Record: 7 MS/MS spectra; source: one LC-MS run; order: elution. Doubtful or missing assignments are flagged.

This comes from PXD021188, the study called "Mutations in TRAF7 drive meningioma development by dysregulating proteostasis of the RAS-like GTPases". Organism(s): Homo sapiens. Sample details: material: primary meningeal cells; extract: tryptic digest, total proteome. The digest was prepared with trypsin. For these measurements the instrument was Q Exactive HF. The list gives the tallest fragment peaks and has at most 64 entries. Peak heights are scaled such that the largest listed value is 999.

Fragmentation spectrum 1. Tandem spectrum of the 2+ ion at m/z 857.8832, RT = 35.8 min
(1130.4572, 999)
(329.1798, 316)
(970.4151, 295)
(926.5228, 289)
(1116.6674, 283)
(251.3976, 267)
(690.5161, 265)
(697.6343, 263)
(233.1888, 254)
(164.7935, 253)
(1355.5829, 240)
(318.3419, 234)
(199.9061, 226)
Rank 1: QSLQQC(cam)GEEGQSAHR
Match confidence: 60%
Also possible: none in contention
Explained peaks:
(1130.4572, 999) <y10>
(329.1798, 316) <b3>
(970.4151, 295) <y9>
(926.5228, 289) <none>
(1116.6674, 283) <none>
(251.3976, 267) <none>
(690.5161, 265) <none>
(697.6343, 263) <none>
(233.1888, 254) <none>
(164.7935, 253) <none>
(1355.5829, 240) <none>
(318.3419, 234) <none>
(199.9061, 226) <none>

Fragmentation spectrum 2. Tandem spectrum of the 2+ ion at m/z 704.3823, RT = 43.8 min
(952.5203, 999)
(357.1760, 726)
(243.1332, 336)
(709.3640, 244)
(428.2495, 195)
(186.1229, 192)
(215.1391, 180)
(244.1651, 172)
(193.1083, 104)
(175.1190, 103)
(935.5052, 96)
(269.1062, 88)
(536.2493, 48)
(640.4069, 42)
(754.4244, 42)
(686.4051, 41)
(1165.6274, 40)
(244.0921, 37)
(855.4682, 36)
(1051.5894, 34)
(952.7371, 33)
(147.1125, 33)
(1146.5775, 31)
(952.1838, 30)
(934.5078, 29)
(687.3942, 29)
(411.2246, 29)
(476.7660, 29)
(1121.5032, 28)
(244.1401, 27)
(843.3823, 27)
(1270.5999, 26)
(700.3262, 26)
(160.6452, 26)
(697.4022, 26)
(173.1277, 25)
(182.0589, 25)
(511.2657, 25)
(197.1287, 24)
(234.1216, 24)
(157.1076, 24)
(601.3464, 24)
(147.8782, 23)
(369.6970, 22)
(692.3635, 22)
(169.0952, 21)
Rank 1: IENVPTGPNNKPK
Match confidence: 99%
Also possible: none in contention
Calculated monoisotopic mass: 1406.7518 Da | Species: Homo sapiens
Explained peaks:
(952.5203, 999) <y9>
(357.1760, 726) <b3>
(243.1332, 336) <b2>
(709.3640, 244) <none>
(428.2495, 195) <none>
(186.1229, 192) <none>
(215.1391, 180) <a2>
(244.1651, 172) <y2>
(193.1083, 104) <none>
(175.1190, 103) <none>
(935.5052, 96) <none>
(269.1062, 88) <none>
(536.2493, 48) <none>
(640.4069, 42) <none>
(754.4244, 42) <y7>
(686.4051, 41) <none>
(1165.6274, 40) <y11>
(244.0921, 37) <EN internal>
(855.4682, 36) <y8>
(1051.5894, 34) <y10>
(952.7371, 33) <none>
(147.1125, 33) <y1>
(1146.5775, 31) <b11-18>
(952.1838, 30) <none>
(934.5078, 29) <y9-18>
(687.3942, 29) <none>
(411.2246, 29) <none>
(476.7660, 29) <y9^2>
(1121.5032, 28) <none>
(244.1401, 27) <none>
(843.3823, 27) <none>
(1270.5999, 26) <none>
(700.3262, 26) <none>
(160.6452, 26) <none>
(697.4022, 26) <y6>
(173.1277, 25) <none>
(182.0589, 25) <none>
(511.2657, 25) <none>
(197.1287, 24) <VP internal>
(234.1216, 24) <none>
(157.1076, 24) <none>
(601.3464, 24) <none>
(147.8782, 23) <none>
(369.6970, 22) <none>
(692.3635, 22) <none>
(169.0952, 21) <none>

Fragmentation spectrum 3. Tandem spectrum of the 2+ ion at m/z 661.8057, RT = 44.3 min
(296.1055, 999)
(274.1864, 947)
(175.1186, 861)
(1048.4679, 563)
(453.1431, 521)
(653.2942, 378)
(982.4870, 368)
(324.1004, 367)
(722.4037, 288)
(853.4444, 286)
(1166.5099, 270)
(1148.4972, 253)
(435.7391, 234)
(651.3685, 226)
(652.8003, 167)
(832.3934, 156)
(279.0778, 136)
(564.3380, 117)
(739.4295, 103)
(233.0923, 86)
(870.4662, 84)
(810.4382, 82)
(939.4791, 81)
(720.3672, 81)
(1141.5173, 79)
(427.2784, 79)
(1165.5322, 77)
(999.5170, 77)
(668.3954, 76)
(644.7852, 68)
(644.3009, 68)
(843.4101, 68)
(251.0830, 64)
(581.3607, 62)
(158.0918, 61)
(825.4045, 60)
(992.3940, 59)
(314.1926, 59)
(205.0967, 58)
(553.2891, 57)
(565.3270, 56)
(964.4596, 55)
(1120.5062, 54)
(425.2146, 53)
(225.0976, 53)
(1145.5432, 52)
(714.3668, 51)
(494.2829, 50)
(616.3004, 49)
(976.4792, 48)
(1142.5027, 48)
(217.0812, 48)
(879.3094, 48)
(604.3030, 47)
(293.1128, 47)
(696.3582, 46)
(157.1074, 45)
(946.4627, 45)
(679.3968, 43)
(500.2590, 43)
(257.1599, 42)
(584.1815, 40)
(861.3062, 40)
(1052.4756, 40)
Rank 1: C(cam)YEMASHLRR
Match confidence: 99%
Also possible: none in contention
Calculated monoisotopic mass: 1321.6020 Da | Species: Homo sapiens
Explained peaks:
(296.1055, 999) <a2>
(274.1864, 947) <none>
(175.1186, 861) <y1>
(1048.4679, 563) <none>
(453.1431, 521) <b3>
(653.2942, 378) <prec-17^2>
(982.4870, 368) <y8-17>
(324.1004, 367) <b2>
(722.4037, 288) <y6-17>
(853.4444, 286) <y7-17>
(1166.5099, 270) <none>
(1148.4972, 253) <b9>
(435.7391, 234) <y7^2>
(651.3685, 226) <y5-17>
(652.8003, 167) <prec-18^2>
(832.3934, 156) <none>
(279.0778, 136) <none>
(564.3380, 117) <y4-17>
(739.4295, 103) <y6>
(233.0923, 86) <none>
(870.4662, 84) <y7>
(810.4382, 82) <none>
(939.4791, 81) <none>
(720.3672, 81) <none>
(1141.5173, 79) <none>
(427.2784, 79) <y3-17>
(1165.5322, 77) <none>
(999.5170, 77) <y8>
(668.3954, 76) <y5>
(644.7852, 68) <none>
(644.3009, 68) <none>
(843.4101, 68) <none>
(251.0830, 64) <none>
(581.3607, 62) <y4>
(158.0918, 61) <y1-17>
(825.4045, 60) <none>
(992.3940, 59) <b8>
(314.1926, 59) <y2-17>
(205.0967, 58) <none>
(553.2891, 57) <none>
(565.3270, 56) <none>
(964.4596, 55) <none>
(1120.5062, 54) <a9>
(425.2146, 53) <none>
(225.0976, 53) <SH internal>
(1145.5432, 52) <y9-17>
(714.3668, 51) <none>
(494.2829, 50) <SHLR internal>
(616.3004, 49) <none>
(976.4792, 48) <none>
(1142.5027, 48) <none>
(217.0812, 48) <none>
(879.3094, 48) <b7>
(604.3030, 47) <none>
(293.1128, 47) <YE internal>
(696.3582, 46) <none>
(157.1074, 45) <y1-18>
(946.4627, 45) <none>
(679.3968, 43) <none>
(500.2590, 43) <y8^2>
(257.1599, 42) <none>
(584.1815, 40) <b4>
(861.3062, 40) <b7-18>
(1052.4756, 40) <none>

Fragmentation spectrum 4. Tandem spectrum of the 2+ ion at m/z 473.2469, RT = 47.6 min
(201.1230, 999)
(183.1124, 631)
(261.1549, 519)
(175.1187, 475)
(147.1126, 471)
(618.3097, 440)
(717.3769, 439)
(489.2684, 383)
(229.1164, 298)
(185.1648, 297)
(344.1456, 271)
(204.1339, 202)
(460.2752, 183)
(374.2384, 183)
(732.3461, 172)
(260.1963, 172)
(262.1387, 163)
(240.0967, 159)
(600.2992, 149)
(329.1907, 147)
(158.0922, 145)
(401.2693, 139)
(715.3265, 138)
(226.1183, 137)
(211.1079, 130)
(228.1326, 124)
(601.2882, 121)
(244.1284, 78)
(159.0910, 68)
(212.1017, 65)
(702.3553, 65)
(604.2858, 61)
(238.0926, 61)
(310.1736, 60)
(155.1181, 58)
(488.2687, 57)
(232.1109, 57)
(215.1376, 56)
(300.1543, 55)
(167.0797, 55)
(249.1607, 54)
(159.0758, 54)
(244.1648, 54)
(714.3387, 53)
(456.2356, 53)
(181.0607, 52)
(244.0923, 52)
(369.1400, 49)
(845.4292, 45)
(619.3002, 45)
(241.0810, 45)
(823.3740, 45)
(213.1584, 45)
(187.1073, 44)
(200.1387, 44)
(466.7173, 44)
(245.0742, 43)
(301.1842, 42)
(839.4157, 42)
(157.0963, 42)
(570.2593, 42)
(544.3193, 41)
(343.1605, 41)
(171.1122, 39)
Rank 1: EVVEDINK
Match confidence: 99%
Also possible: none in contention
Calculated monoisotopic mass: 944.4815 Da | Species: Homo sapiens
Explained peaks:
(201.1230, 999) <a2>
(183.1124, 631) <none>
(261.1549, 519) <y2>
(175.1187, 475) <none>
(147.1126, 471) <y1>
(618.3097, 440) <y5>
(717.3769, 439) <y6>
(489.2684, 383) <y4>
(229.1164, 298) <b2>
(185.1648, 297) <none>
(344.1456, 271) <VED internal>
(204.1339, 202) <none>
(460.2752, 183) <none>
(374.2384, 183) <y3>
(732.3461, 172) <none>
(260.1963, 172) <none>
(262.1387, 163) <none>
(240.0967, 159) <none>
(600.2992, 149) <y5-18>
(329.1907, 147) <none>
(158.0922, 145) <none>
(401.2693, 139) <none>
(715.3265, 138) <none>
(226.1183, 137) <none>
(211.1079, 130) <b2-18>
(228.1326, 124) <IN internal>
(601.2882, 121) <y5-17>
(244.1284, 78) <y2-17>
(159.0910, 68) <none>
(212.1017, 65) <none>
(702.3553, 65) <none>
(604.2858, 61) <none>
(238.0926, 61) <none>
(310.1736, 60) <b3-18>
(155.1181, 58) <none>
(488.2687, 57) <none>
(232.1109, 57) <none>
(215.1376, 56) <none>
(300.1543, 55) <none>
(167.0797, 55) <none>
(249.1607, 54) <none>
(159.0758, 54) <none>
(244.1648, 54) <none>
(714.3387, 53) <none>
(456.2356, 53) <none>
(181.0607, 52) <none>
(244.0923, 52) <none>
(369.1400, 49) <none>
(845.4292, 45) <none>
(619.3002, 45) <none>
(241.0810, 45) <none>
(823.3740, 45) <none>
(213.1584, 45) <none>
(187.1073, 44) <none>
(200.1387, 44) <IN-28 internal>
(466.7173, 44) <none>
(245.0742, 43) <ED internal>
(301.1842, 42) <none>
(839.4157, 42) <none>
(157.0963, 42) <none>
(570.2593, 42) <none>
(544.3193, 41) <none>
(343.1605, 41) <DIN internal>
(171.1122, 39) <none>

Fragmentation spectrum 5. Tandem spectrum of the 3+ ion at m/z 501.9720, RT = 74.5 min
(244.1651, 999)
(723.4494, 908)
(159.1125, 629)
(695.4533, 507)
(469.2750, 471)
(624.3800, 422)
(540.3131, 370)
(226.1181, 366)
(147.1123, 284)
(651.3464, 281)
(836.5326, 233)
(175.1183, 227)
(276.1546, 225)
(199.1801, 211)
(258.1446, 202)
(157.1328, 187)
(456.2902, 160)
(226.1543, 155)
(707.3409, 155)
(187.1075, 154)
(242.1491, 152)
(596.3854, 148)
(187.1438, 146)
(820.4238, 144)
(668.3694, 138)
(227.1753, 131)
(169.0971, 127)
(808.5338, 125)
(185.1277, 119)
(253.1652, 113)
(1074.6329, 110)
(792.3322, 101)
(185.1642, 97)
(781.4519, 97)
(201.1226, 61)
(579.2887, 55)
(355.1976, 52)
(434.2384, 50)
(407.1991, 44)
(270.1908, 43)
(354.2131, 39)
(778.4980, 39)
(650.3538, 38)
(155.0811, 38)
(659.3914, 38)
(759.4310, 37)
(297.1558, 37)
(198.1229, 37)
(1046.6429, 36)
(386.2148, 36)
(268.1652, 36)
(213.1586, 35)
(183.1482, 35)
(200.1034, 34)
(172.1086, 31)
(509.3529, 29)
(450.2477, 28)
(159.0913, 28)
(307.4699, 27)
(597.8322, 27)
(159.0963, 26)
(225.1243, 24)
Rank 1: SVLRPAVLQAPQPK
Match confidence: 99%
Also possible: none in contention
Calculated monoisotopic mass: 1502.8933 Da | Species: Homo sapiens
Explained peaks:
(244.1651, 999) <y2>
(723.4494, 908) <b7>
(159.1125, 629) <a2>
(695.4533, 507) <a7>
(469.2750, 471) <y4>
(624.3800, 422) <b6>
(540.3131, 370) <y5>
(226.1181, 366) <PQ internal>
(147.1123, 284) <y1>
(651.3464, 281) <y6-17>
(836.5326, 233) <b8>
(175.1183, 227) <none>
(276.1546, 225) <none>
(199.1801, 211) <none>
(258.1446, 202) <none>
(157.1328, 187) <none>
(456.2902, 160) <b4>
(226.1543, 155) <y2-18>
(707.3409, 155) <none>
(187.1075, 154) <b2>
(242.1491, 152) <LQ internal>
(596.3854, 148) <a6>
(187.1438, 146) <none>
(820.4238, 144) <none>
(668.3694, 138) <y6>
(227.1753, 131) <none>
(169.0971, 127) <b2-18>
(808.5338, 125) <a8>
(185.1277, 119) <none>
(253.1652, 113) <none>
(1074.6329, 110) <none>
(792.3322, 101) <none>
(185.1642, 97) <VL-28 internal>
(781.4519, 97) <y7>
(201.1226, 61) <none>
(579.2887, 55) <none>
(355.1976, 52) <y3-17>
(434.2384, 50) <none>
(407.1991, 44) <none>
(270.1908, 43) <LR internal>
(354.2131, 39) <y3-18>
(778.4980, 39) <none>
(650.3538, 38) <none>
(155.0811, 38) <none>
(659.3914, 38) <none>
(759.4310, 37) <none>
(297.1558, 37) <QAP internal>
(198.1229, 37) <PQ-28 internal>
(1046.6429, 36) <none>
(386.2148, 36) <none>
(268.1652, 36) <PAV internal>
(213.1586, 35) <VL internal>
(183.1482, 35) <none>
(200.1034, 34) <QA internal>
(172.1086, 31) <QA-28 internal>
(509.3529, 29) <none>
(450.2477, 28) <none>
(159.0913, 28) <none>
(307.4699, 27) <none>
(597.8322, 27) <none>
(159.0963, 26) <none>
(225.1243, 24) <none>

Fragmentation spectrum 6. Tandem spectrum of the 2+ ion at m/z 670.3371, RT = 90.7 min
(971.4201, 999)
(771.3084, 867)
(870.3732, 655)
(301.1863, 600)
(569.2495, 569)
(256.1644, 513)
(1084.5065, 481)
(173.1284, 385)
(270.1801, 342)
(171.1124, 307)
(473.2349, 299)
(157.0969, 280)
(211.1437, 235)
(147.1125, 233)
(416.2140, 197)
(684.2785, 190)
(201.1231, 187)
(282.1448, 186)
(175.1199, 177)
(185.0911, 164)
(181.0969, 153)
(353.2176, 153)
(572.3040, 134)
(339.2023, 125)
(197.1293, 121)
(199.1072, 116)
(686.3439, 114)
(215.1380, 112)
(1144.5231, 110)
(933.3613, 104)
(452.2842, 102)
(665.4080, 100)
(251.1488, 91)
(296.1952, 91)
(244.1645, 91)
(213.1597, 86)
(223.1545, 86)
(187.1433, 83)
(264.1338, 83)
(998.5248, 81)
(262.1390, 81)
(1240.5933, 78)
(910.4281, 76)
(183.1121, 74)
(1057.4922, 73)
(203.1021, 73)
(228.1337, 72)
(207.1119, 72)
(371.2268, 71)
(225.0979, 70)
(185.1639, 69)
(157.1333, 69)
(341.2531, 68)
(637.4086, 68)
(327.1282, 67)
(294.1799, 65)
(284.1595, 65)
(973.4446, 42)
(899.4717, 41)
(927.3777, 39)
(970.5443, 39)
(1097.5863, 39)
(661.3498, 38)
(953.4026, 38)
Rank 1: VGVLTVSDSC(cam)FR
Match confidence: 99%
Also possible: none in contention
Calculated monoisotopic mass: 1338.6602 Da | Species: Homo sapiens
Explained peaks:
(971.4201, 999) <y8>
(771.3084, 867) <y6>
(870.3732, 655) <y7>
(301.1863, 600) <none>
(569.2495, 569) <y4>
(256.1644, 513) <b3>
(1084.5065, 481) <y9>
(173.1284, 385) <TV-28 internal>
(270.1801, 342) <GVL internal>
(171.1124, 307) <none>
(473.2349, 299) <none>
(157.0969, 280) <b2>
(211.1437, 235) <none>
(147.1125, 233) <none>
(416.2140, 197) <none>
(684.2785, 190) <y5>
(201.1231, 187) <TV internal>
(282.1448, 186) <none>
(175.1199, 177) <y1>
(185.0911, 164) <none>
(181.0969, 153) <none>
(353.2176, 153) <none>
(572.3040, 134) <none>
(339.2023, 125) <none>
(197.1293, 121) <LT-18 internal>
(199.1072, 116) <none>
(686.3439, 114) <none>
(215.1380, 112) <LT internal>
(1144.5231, 110) <none>
(933.3613, 104) <none>
(452.2842, 102) <b5-18>
(665.4080, 100) <none>
(251.1488, 91) <none>
(296.1952, 91) <none>
(244.1645, 91) <none>
(213.1597, 86) <VL internal>
(223.1545, 86) <none>
(187.1433, 83) <LT-28 internal>
(264.1338, 83) <none>
(998.5248, 81) <none>
(262.1390, 81) <none>
(1240.5933, 78) <y11>
(910.4281, 76) <none>
(183.1121, 74) <TV-18 internal>
(1057.4922, 73) <none>
(203.1021, 73) <none>
(228.1337, 72) <none>
(207.1119, 72) <none>
(371.2268, 71) <GVLT internal>
(225.0979, 70) <none>
(185.1639, 69) <VL-28 internal>
(157.1333, 69) <none>
(341.2531, 68) <none>
(637.4086, 68) <none>
(327.1282, 67) <none>
(294.1799, 65) <none>
(284.1595, 65) <none>
(973.4446, 42) <none>
(899.4717, 41) <none>
(927.3777, 39) <none>
(970.5443, 39) <none>
(1097.5863, 39) <none>
(661.3498, 38) <none>
(953.4026, 38) <y8-18>

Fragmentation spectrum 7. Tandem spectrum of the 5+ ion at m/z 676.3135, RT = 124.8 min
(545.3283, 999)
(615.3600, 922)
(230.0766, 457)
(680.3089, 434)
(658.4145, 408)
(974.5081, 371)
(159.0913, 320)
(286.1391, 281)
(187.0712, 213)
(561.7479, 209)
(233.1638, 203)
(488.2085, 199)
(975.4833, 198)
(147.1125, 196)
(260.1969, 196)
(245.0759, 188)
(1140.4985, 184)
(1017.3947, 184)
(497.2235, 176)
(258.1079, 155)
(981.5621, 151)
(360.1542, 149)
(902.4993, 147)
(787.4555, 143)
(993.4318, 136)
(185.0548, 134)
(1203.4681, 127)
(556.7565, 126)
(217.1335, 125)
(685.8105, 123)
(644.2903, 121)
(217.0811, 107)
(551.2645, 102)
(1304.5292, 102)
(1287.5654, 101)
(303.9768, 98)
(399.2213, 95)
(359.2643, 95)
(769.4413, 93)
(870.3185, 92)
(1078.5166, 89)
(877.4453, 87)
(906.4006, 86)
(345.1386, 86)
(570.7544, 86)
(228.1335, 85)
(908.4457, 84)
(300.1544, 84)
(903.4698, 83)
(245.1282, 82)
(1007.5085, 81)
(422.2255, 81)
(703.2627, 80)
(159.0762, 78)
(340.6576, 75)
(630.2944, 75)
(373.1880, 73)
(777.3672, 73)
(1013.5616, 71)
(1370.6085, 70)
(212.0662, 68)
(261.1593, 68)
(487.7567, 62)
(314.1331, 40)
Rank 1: RQHEEPESFFTWFTDHSDAGADELGEVIK
Match confidence: 99%
Also possible: none in contention
Calculated monoisotopic mass: 3376.5273 Da | Species: Homo sapiens
Explained peaks:
(545.3283, 999) <y5>
(615.3600, 922) <none>
(230.0766, 457) <none>
(680.3089, 434) <b5>
(658.4145, 408) <y6>
(974.5081, 371) <none>
(159.0913, 320) <immonium W>
(286.1391, 281) <GEV internal>
(187.0712, 213) <DA internal>
(561.7479, 209) <b9-18^2>
(233.1638, 203) <none>
(488.2085, 199) <b8-18^2>
(975.4833, 198) <none>
(147.1125, 196) <y1>
(260.1969, 196) <y2>
(245.0759, 188) <DE internal>
(1140.4985, 184) <b9>
(1017.3947, 184) <none>
(497.2235, 176) <b8^2>
(258.1079, 155) <none>
(981.5621, 151) <none>
(360.1542, 149) <none>
(902.4993, 147) <none>
(787.4555, 143) <y7>
(993.4318, 136) <b8>
(185.0548, 134) <none>
(1203.4681, 127) <none>
(556.7565, 126) <none>
(217.1335, 125) <none>
(685.8105, 123) <b11-18^2>
(644.2903, 121) <b10^2>
(217.0811, 107) <ES internal>
(551.2645, 102) <b4>
(1304.5292, 102) <none>
(1287.5654, 101) <b10>
(303.9768, 98) <none>
(399.2213, 95) <LGEV internal>
(359.2643, 95) <y3>
(769.4413, 93) <y7-18>
(870.3185, 92) <none>
(1078.5166, 89) <none>
(877.4453, 87) <none>
(906.4006, 86) <b7>
(345.1386, 86) <none>
(570.7544, 86) <b9^2>
(228.1335, 85) <none>
(908.4457, 84) <none>
(300.1544, 84) <ELG internal>
(903.4698, 83) <none>
(245.1282, 82) <none>
(1007.5085, 81) <none>
(422.2255, 81) <b3>
(703.2627, 80) <none>
(159.0762, 78) <DA-28 internal>
(340.6576, 75) <b5^2>
(630.2944, 75) <none>
(373.1880, 73) <none>
(777.3672, 73) <b6>
(1013.5616, 71) <none>
(1370.6085, 70) <b11-18>
(212.0662, 68) <none>
(261.1593, 68) <none>
(487.7567, 62) <none>
(314.1331, 40) <PES internal>